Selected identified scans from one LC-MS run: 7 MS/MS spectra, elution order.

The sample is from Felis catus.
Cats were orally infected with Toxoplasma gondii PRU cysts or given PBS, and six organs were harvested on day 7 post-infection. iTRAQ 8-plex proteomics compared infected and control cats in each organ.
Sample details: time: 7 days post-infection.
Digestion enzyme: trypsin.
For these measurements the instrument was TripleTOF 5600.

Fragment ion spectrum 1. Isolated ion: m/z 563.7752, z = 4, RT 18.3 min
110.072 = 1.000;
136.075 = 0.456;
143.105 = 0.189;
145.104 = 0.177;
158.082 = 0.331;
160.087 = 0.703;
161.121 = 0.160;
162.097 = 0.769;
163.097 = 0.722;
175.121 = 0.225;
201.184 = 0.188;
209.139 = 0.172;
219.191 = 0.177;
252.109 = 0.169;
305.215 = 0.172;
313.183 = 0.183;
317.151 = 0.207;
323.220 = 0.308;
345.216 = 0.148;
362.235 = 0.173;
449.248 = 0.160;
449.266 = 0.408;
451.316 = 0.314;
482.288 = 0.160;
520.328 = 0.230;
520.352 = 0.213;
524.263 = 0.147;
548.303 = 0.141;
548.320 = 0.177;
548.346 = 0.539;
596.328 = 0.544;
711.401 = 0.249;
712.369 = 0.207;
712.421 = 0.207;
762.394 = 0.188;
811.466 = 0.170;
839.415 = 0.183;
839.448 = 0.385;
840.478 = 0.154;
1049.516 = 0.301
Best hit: [+304.2054]-SGVYQHVTGEM[+15.9949]M[+15.9949]GGHAVR (90%)
Annotated peaks:
110.072 = 1.000 (H immonium);
136.075 = 0.456 (Y immonium);
143.105 = 0.189 (?);
145.104 = 0.177 (?);
158.082 = 0.331 (?);
160.087 = 0.703 (?);
161.121 = 0.160 (?);
162.097 = 0.769 (?);
163.097 = 0.722 (?);
175.121 = 0.225 (y1);
201.184 = 0.188 (?);
209.139 = 0.172 (?);
219.191 = 0.177 (?);
252.109 = 0.169 (internal-GGH);
305.215 = 0.172 (tag ion);
313.183 = 0.183 (?);
317.151 = 0.207 (?);
323.220 = 0.308 (?);
345.216 = 0.148 (?);
362.235 = 0.173 (?);
449.248 = 0.160 (?);
449.266 = 0.408 (b2);
451.316 = 0.314 (?);
482.288 = 0.160 (y4);
520.328 = 0.230 (?);
520.352 = 0.213 (?);
524.263 = 0.147 (?);
548.303 = 0.141 (?);
548.320 = 0.177 (?);
548.346 = 0.539 (?);
596.328 = 0.544 (y6);
711.401 = 0.249 (b4);
712.369 = 0.207 (?);
712.421 = 0.207 (?);
762.394 = 0.188 (?);
811.466 = 0.170 (a5);
839.415 = 0.183 (?);
839.448 = 0.385 (b5);
840.478 = 0.154 (?);
1049.516 = 0.301 (?)

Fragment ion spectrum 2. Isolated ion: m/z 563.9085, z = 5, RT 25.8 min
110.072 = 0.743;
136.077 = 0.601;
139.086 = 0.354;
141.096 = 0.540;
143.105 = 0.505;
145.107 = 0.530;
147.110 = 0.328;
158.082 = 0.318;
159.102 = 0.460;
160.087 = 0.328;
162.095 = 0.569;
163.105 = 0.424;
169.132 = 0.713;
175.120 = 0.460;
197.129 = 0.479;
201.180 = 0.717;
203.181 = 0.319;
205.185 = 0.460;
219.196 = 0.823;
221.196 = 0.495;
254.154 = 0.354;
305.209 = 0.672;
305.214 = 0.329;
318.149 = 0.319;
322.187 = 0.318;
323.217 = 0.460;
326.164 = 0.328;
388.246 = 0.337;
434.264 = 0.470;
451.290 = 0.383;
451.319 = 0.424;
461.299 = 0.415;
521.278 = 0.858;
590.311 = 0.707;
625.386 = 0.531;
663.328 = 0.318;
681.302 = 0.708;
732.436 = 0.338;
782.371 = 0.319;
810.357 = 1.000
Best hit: [+304.2054]-TDC[+57.0215]EPVGLEK[+304.2054]PVEQSSK[+304.2054] (90%)
Annotated peaks:
110.072 = 0.743 (?);
136.077 = 0.601 (?);
139.086 = 0.354 (?);
141.096 = 0.540 (?);
143.105 = 0.505 (?);
145.107 = 0.530 (?);
147.110 = 0.328 (?);
158.082 = 0.318 (?);
159.102 = 0.460 (?);
160.087 = 0.328 (?);
162.095 = 0.569 (?);
163.105 = 0.424 (?);
169.132 = 0.713 (?);
175.120 = 0.460 (?);
197.129 = 0.479 (?);
201.180 = 0.717 (?);
203.181 = 0.319 (?);
205.185 = 0.460 (?);
219.196 = 0.823 (?);
221.196 = 0.495 (?);
254.154 = 0.354 (?);
305.209 = 0.672 (?);
305.214 = 0.329 (tag ion);
318.149 = 0.319 (?);
322.187 = 0.318 (?);
323.217 = 0.460 (?);
326.164 = 0.328 (?);
388.246 = 0.337 (?);
434.264 = 0.470 (?);
451.290 = 0.383 (?);
451.319 = 0.424 (y1);
461.299 = 0.415 (?);
521.278 = 0.858 (b2);
590.311 = 0.707 (?);
625.386 = 0.531 (y3);
663.328 = 0.318 (?);
681.302 = 0.708 (?);
732.436 = 0.338 (?);
782.371 = 0.319 (a4);
810.357 = 1.000 (b4)

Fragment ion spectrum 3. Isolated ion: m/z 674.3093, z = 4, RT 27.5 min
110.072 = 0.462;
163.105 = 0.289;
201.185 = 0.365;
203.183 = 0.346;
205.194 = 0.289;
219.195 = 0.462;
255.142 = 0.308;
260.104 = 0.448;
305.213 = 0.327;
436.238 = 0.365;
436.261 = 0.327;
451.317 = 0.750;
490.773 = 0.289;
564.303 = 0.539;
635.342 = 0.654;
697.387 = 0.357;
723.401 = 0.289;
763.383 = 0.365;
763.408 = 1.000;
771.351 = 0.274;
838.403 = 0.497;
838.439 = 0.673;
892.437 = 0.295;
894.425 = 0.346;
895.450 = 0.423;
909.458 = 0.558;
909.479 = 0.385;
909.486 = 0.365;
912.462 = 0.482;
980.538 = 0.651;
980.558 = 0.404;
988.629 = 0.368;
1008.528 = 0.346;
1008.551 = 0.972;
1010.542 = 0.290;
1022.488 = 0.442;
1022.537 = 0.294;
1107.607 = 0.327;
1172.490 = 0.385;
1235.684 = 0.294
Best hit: [+304.2054]-MQAQMQMQLQGGDGDGGAHGHHV (90%)
Annotated peaks:
110.072 = 0.462 (H immonium);
163.105 = 0.289 (?);
201.185 = 0.365 (?);
203.183 = 0.346 (?);
205.194 = 0.289 (?);
219.195 = 0.462 (?);
255.142 = 0.308 (y2);
260.104 = 0.448 (?);
305.213 = 0.327 (?);
436.238 = 0.365 (?);
436.261 = 0.327 (b1);
451.317 = 0.750 (?);
490.773 = 0.289 (?);
564.303 = 0.539 (b2);
635.342 = 0.654 (b3);
697.387 = 0.357 (?);
723.401 = 0.289 (?);
763.383 = 0.365 (?);
763.408 = 1.000 (b4);
771.351 = 0.274 (y8);
838.403 = 0.497 (?);
838.439 = 0.673 (?);
892.437 = 0.295 (?);
894.425 = 0.346 (b5);
895.450 = 0.423 (?);
909.458 = 0.558 (?);
909.479 = 0.385 (?);
909.486 = 0.365 (?);
912.462 = 0.482 (?);
980.538 = 0.651 (?);
980.558 = 0.404 (?);
988.629 = 0.368 (?);
1008.528 = 0.346 (?);
1008.551 = 0.972 (?);
1010.542 = 0.290 (?);
1022.488 = 0.442 (b6);
1022.537 = 0.294 (?);
1107.607 = 0.327 (?);
1172.490 = 0.385 (y13);
1235.684 = 0.294 (?)
Apparently also in the isolation window: [+304.2054]-RFDDAVVQSDMK[+304.2054], 3+, precursor 673.69. Ions: 451.317 = y1; 723.401 = b3; 909.458 = b5; 912.462 = y5; 1008.528 = b6

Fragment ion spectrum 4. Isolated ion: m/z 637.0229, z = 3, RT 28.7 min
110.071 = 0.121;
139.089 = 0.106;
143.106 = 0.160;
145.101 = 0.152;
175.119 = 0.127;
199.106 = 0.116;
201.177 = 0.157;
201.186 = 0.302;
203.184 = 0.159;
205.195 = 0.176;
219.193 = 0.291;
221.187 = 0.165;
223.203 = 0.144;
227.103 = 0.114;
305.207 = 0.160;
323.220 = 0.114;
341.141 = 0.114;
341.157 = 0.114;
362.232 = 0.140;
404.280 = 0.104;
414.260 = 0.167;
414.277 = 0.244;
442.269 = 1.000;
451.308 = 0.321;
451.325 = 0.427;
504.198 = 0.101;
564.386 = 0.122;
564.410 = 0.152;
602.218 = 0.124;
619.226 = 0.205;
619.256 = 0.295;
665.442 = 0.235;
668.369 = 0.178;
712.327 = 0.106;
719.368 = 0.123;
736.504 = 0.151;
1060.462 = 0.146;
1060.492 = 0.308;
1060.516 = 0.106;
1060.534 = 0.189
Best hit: [+304.2054]-HPENYDLATLK[+304.2054] (99%)
Annotated peaks:
110.071 = 0.121 (H immonium);
139.089 = 0.106 (?);
143.106 = 0.160 (?);
145.101 = 0.152 (?);
175.119 = 0.127 (?);
199.106 = 0.116 (?);
201.177 = 0.157 (?);
201.186 = 0.302 (?);
203.184 = 0.159 (?);
205.195 = 0.176 (?);
219.193 = 0.291 (?);
221.187 = 0.165 (?);
223.203 = 0.144 (?);
227.103 = 0.114 (?);
305.207 = 0.160 (?);
323.220 = 0.114 (?);
341.141 = 0.114 (?);
341.157 = 0.114 (?);
362.232 = 0.140 (?);
404.280 = 0.104 (?);
414.260 = 0.167 (?);
414.277 = 0.244 (a1);
442.269 = 1.000 (b1);
451.308 = 0.321 (?);
451.325 = 0.427 (y1);
504.198 = 0.101 (?);
564.386 = 0.122 (?);
564.410 = 0.152 (y2);
602.218 = 0.124 (?);
619.226 = 0.205 (?);
619.256 = 0.295 (?);
665.442 = 0.235 (y3);
668.369 = 0.178 (b3);
712.327 = 0.106 (?);
719.368 = 0.123 (?);
736.504 = 0.151 (?);
1060.462 = 0.146 (?);
1060.492 = 0.308 (b6);
1060.516 = 0.106 (?);
1060.534 = 0.189 (?)

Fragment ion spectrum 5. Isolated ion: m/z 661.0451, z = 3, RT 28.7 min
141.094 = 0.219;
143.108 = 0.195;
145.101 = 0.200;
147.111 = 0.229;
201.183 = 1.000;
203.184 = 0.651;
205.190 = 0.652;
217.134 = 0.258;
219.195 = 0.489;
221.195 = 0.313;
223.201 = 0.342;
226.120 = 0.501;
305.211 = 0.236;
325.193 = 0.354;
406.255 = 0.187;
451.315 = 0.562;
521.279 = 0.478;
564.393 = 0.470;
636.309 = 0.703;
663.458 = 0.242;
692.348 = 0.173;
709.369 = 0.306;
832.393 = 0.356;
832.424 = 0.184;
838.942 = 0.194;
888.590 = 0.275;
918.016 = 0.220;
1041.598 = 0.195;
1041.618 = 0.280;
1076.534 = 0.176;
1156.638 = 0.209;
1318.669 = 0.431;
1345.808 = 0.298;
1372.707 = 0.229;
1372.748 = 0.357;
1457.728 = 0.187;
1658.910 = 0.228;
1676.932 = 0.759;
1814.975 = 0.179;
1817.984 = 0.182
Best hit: [+304.2054]-TDDGRPFPQVIK[+304.2054] (99%)
Annotated peaks:
141.094 = 0.219 (?);
143.108 = 0.195 (?);
145.101 = 0.200 (?);
147.111 = 0.229 (?);
201.183 = 1.000 (?);
203.184 = 0.651 (?);
205.190 = 0.652 (?);
217.134 = 0.258 (?);
219.195 = 0.489 (?);
221.195 = 0.313 (?);
223.201 = 0.342 (?);
226.120 = 0.501 (?);
305.211 = 0.236 (tag ion);
325.193 = 0.354 (?);
406.255 = 0.187 (b1);
451.315 = 0.562 (y1);
521.279 = 0.478 (b2);
564.393 = 0.470 (y2);
636.309 = 0.703 (b3);
663.458 = 0.242 (y3);
692.348 = 0.173 (?);
709.369 = 0.306 (b10^2);
832.393 = 0.356 (?);
832.424 = 0.184 (b5-17);
838.942 = 0.194 (?);
888.590 = 0.275 (y5);
918.016 = 0.220 (?);
1041.598 = 0.195 (?);
1041.618 = 0.280 (?);
1076.534 = 0.176 (b7-17);
1156.638 = 0.209 (?);
1318.669 = 0.431 (b9);
1345.808 = 0.298 (y9);
1372.707 = 0.229 (?);
1372.748 = 0.357 (?);
1457.728 = 0.187 (?);
1658.910 = 0.228 (?);
1676.932 = 0.759 (?);
1814.975 = 0.179 (?);
1817.984 = 0.182 (?)

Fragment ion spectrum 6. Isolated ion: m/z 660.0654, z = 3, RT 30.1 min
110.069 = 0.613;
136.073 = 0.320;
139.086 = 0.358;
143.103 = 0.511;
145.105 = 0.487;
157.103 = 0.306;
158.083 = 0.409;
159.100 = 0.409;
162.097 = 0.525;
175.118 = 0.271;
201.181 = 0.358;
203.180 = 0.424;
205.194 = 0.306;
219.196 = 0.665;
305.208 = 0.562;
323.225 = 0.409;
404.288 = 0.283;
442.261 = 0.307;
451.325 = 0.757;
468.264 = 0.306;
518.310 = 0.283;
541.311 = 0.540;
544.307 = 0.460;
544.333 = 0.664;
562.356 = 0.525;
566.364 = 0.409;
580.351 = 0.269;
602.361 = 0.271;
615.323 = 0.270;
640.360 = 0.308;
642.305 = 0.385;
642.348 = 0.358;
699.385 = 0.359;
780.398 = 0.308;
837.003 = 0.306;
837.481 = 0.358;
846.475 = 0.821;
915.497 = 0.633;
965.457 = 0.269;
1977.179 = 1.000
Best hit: [+304.2054]-GSLLGDK[+304.2054]PLTVNR (90%)
Annotated peaks:
110.069 = 0.613 (?);
136.073 = 0.320 (?);
139.086 = 0.358 (?);
143.103 = 0.511 (?);
145.105 = 0.487 (?);
157.103 = 0.306 (?);
158.083 = 0.409 (?);
159.100 = 0.409 (?);
162.097 = 0.525 (?);
175.118 = 0.271 (y1);
201.181 = 0.358 (?);
203.180 = 0.424 (?);
205.194 = 0.306 (?);
219.196 = 0.665 (?);
305.208 = 0.562 (?);
323.225 = 0.409 (?);
404.288 = 0.283 (?);
442.261 = 0.307 (?);
451.325 = 0.757 (?);
468.264 = 0.306 (?);
518.310 = 0.283 (?);
541.311 = 0.540 (?);
544.307 = 0.460 (?);
544.333 = 0.664 (b3-18);
562.356 = 0.525 (b3);
566.364 = 0.409 (y7^2);
580.351 = 0.269 (?);
602.361 = 0.271 (y5);
615.323 = 0.270 (?);
640.360 = 0.308 (?);
642.305 = 0.385 (?);
642.348 = 0.358 (?);
699.385 = 0.359 (?);
780.398 = 0.308 (?);
837.003 = 0.306 (b11-17^2);
837.481 = 0.358 (?);
846.475 = 0.821 (?);
915.497 = 0.633 (?);
965.457 = 0.269 (?);
1977.179 = 1.000 (?)

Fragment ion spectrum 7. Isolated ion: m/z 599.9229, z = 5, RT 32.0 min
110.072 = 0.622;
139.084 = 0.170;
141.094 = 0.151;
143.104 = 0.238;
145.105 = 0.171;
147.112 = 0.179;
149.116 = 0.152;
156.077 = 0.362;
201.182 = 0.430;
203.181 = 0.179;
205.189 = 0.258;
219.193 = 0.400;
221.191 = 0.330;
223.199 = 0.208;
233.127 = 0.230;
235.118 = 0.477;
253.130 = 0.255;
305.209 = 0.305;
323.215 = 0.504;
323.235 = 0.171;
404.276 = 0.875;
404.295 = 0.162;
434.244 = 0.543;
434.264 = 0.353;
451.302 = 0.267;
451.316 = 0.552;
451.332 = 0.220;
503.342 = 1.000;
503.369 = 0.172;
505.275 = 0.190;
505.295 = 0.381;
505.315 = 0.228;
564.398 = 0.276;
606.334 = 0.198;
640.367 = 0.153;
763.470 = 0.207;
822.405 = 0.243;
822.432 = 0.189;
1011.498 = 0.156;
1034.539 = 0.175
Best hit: [+304.2054]-EATTDFTVDSRPLTQVGGDHIK[+304.2054] (90%)
Annotated peaks:
110.072 = 0.622 (H immonium);
139.084 = 0.170 (?);
141.094 = 0.151 (?);
143.104 = 0.238 (?);
145.105 = 0.171 (?);
147.112 = 0.179 (?);
149.116 = 0.152 (?);
156.077 = 0.362 (?);
201.182 = 0.430 (?);
203.181 = 0.179 (?);
205.189 = 0.258 (?);
219.193 = 0.400 (?);
221.191 = 0.330 (?);
223.199 = 0.208 (?);
233.127 = 0.230 (?);
235.118 = 0.477 (?);
253.130 = 0.255 (?);
305.209 = 0.305 (tag ion);
323.215 = 0.504 (?);
323.235 = 0.171 (?);
404.276 = 0.875 (?);
404.295 = 0.162 (?);
434.244 = 0.543 (?);
434.264 = 0.353 (b1);
451.302 = 0.267 (?);
451.316 = 0.552 (y1);
451.332 = 0.220 (?);
503.342 = 1.000 (?);
503.369 = 0.172 (?);
505.275 = 0.190 (?);
505.295 = 0.381 (b2);
505.315 = 0.228 (?);
564.398 = 0.276 (y2);
606.334 = 0.198 (b3);
640.367 = 0.153 (?);
763.470 = 0.207 (?);
822.405 = 0.243 (b5);
822.432 = 0.189 (?);
1011.498 = 0.156 (?);
1034.539 = 0.175 (?)